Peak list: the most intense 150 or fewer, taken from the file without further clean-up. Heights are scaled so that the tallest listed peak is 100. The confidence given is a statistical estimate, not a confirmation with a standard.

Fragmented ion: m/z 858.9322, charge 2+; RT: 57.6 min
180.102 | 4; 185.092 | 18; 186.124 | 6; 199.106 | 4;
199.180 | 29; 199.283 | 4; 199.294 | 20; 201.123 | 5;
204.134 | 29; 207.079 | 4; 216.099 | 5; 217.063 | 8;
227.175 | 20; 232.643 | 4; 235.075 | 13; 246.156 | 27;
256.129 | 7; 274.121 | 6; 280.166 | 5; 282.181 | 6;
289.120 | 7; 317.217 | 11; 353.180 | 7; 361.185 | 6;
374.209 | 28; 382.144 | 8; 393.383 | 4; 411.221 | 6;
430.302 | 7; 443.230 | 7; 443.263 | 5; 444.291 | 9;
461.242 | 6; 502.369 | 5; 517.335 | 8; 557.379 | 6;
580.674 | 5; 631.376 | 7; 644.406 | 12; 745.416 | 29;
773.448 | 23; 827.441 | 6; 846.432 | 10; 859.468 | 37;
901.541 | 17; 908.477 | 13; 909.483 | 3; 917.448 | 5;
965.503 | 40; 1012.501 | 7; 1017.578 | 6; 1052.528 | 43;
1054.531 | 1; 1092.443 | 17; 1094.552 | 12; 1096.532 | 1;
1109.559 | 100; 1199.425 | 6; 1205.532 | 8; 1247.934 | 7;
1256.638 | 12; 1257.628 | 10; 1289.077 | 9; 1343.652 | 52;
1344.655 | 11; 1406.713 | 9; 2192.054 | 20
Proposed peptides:
1. LIM(ox)SFGSGYGGNSLLGK (0.99)
Chemical formula: C76H121N19O24S; Theoretical neutral mass: 1715.8553 Da; Explained intensity: 55%; Bond coverage: 13 of 16; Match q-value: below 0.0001
Assigned peaks:
186.124	y2-18
199.180	a2
204.134	y2
207.079	internal M(ox)S-28
217.063	internal M(ox)S-18
227.175	b2
235.075	internal M(ox)S
317.217	y3
374.209	b3
382.144	internal M(ox)SF
430.302	y4
443.230	b4-18
461.242	b4
517.335	y5
631.376	y6
745.416	y8
908.477	y9
909.483	y9 iso1
965.503	y10
1052.528	y11
1109.559	y12
1256.638	y13
1343.652	y14
1344.655	y14 iso1
Probable second peptide in the scan: SIPSPAIEC(cam)GGTNEFDKESLGIVR, charge 3, m/z 859.43; its peaks: b2 201.123, y4 444.291, y5 557.379, y6 644.406, y7 773.448, y8 901.541, y20 2192.054

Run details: The sample originates from Schistosoma mansoni. Proteins were proteolysed with trypsin. Which instrument? Q Exactive HF.